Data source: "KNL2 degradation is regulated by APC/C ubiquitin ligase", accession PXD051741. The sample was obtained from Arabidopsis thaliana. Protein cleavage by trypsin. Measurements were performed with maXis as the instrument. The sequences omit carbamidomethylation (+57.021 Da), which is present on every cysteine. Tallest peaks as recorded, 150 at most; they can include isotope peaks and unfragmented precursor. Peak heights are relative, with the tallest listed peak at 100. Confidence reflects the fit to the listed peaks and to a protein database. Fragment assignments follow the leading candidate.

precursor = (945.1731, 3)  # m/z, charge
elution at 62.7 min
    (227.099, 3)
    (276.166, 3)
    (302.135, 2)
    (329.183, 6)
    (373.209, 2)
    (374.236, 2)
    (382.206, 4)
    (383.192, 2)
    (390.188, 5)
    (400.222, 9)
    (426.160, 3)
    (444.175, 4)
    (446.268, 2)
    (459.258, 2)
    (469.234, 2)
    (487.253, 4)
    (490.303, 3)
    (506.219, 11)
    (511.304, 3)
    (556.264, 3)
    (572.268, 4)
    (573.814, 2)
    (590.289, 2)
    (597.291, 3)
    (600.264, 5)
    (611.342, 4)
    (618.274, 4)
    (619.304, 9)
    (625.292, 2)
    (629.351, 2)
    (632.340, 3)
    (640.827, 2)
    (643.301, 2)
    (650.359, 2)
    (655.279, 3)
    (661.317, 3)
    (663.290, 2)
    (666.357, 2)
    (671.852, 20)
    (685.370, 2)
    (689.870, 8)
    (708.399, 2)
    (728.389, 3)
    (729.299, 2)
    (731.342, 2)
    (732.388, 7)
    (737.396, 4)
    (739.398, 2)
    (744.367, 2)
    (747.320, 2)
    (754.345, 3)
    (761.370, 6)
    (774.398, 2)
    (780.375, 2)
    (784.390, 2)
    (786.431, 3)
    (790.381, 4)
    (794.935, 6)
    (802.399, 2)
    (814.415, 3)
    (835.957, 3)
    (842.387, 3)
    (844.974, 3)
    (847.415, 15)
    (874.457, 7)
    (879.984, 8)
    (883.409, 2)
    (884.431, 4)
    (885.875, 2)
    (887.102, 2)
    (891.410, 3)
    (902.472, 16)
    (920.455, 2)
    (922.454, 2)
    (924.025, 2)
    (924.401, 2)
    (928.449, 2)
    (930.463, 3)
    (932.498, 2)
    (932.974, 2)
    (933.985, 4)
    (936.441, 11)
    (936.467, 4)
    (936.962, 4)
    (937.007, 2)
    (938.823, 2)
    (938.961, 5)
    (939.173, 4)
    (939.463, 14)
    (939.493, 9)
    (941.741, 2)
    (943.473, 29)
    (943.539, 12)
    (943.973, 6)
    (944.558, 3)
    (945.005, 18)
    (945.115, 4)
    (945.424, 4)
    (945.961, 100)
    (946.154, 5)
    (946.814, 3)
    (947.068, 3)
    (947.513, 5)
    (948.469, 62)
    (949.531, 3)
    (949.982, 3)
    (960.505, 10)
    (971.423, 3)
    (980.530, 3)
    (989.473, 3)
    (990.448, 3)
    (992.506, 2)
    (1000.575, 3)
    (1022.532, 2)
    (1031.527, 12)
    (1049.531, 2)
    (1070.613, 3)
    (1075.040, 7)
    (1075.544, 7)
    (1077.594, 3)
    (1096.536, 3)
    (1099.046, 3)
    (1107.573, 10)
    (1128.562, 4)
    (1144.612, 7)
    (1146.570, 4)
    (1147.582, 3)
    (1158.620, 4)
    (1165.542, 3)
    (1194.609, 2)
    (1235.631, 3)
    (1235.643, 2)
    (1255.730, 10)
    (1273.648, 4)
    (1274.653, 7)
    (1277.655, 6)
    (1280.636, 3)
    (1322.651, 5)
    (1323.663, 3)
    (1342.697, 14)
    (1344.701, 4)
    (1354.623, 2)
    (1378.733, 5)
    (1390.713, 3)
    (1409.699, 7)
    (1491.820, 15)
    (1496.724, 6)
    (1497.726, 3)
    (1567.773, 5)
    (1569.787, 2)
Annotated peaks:
446.27	y4
632.34	y6
761.37	y7
874.46	y8
1146.57	y11
1342.70	y13
671.85	y13(2+)
728.39	b7
1077.59	b10
1378.73	b13
689.87	b13(2+)
1491.82	b14
794.94	b15(2+)
879.98	b17(2+)
937.01	b18(2+)
980.53	b19(2+)
1194.61	b23(2+)
1273.65	b25(2+)
943.47	y9-H2O
1128.56	y11-H2O
1158.62	y22-NH3(2+)
597.29	b6-H2O
960.51	b9-H2O
573.81	b11-H2O(2+)
737.40	b14-H2O(2+)
786.43	b15-NH3(2+)
835.96	b16-NH3(2+)
939.17	precursor-H2O(3+)
939.49	precursor-NH3(3+)
302.14	int. SVD
382.21	int. PVAN
1147.58	y11 M+1
Best candidate: VLSNSNLHLVSVDLPVANSLEDATGLR
Chance of being right: 0.90
Modifications: none
Molecular formula: C122H205N35O42
Mass error: -0.2 ppm
Intensity explained: 23%
Measured neutral mass: 2832.497 Da
Residues whose order the peaks leave open: V1-L7, H8-V10, S11-D13, D22-A23, T24-G25, L26-R27